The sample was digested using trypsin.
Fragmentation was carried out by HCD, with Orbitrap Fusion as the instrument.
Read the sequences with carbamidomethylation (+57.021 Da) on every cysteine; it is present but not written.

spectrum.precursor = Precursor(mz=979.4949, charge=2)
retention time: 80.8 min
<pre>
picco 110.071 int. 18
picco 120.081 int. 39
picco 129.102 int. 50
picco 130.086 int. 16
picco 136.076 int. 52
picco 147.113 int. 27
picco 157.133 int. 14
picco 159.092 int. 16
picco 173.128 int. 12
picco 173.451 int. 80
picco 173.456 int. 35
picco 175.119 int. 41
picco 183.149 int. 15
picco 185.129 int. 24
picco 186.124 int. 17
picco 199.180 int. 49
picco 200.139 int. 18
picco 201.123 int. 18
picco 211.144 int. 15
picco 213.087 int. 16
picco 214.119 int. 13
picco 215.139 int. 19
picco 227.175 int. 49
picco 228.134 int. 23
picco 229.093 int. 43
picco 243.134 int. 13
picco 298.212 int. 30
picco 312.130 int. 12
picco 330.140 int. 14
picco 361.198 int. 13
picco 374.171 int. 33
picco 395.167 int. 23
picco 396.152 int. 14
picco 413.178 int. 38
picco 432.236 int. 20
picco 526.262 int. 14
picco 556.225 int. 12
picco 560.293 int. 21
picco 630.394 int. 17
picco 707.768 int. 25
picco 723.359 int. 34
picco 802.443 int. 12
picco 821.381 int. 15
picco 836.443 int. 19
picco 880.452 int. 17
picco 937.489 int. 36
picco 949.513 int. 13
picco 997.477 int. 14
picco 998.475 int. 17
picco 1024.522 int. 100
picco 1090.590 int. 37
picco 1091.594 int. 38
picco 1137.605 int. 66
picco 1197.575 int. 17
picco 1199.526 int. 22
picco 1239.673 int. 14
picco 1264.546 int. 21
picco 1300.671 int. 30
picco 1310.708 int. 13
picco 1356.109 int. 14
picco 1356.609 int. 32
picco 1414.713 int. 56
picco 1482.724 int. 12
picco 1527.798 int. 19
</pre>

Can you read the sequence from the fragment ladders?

A neutral mass of 1956.975 Da follows from the precursor at m/z 979.4949 with charge 2+.

Reading from the C-terminal end, the y series starts at water plus a proton (19.018):
y1 175.119: +156.101 = R
y2 361.198: +186.079 = W
y3 432.236: +71.038 = A
y4 560.293: +128.057 = Q
y5 723.359: +163.066 = Y
y6 836.443: +113.084 = L/I
y7 937.489: +101.046 = T
y8 1024.522: +87.033 = S
y9 1137.605: +113.083 = L/I
y10 1300.671: +163.066 = Y
y11 1414.713: +114.042 = N
y12 1527.798: +113.085 = L/I
From the last y ion to the intact peptide (MH+): 430.18 = a gap, left open

Reading from the N-terminal end, the b series starts at a proton (1.007):
b2 229.093: +228.086 = possibly M + P, or N + N (order not shown)
b3 330.140: +101.047 = T
b? 821.381: +491.241 = a gap, left open

Across the two ladders, b 330.140 to the complement of y 1527.798: 101.05 = T

What the steps support is (228.086 Da)TTLNYLSTLYQAWR; they leave the rest open. Leu and Ile weigh the same, so both are written L.

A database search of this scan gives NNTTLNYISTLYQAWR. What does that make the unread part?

Gap 228.086 -> NN (228.086)
Whole peptide: calculated 1956.969 Da, measured 1956.975.

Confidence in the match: 99%
Peaks accounted for:
1024.522	y(8)
1137.605	y(9)
1414.713	y(11)
136.076	Imm-Y
229.093	b(2)
175.119	y(1)
413.178	b(4)-H2O
937.489	y(7)
723.359	y(5)
1300.671	y(10)
560.293	y(4)
432.236	y(3)
836.443	y(6)
1527.798	y(12)
159.092	Imm-W
821.381	b(7)
526.262	b(5)-H2O
330.140	b(3)
361.198	y(2)
312.130	b(3)-H2O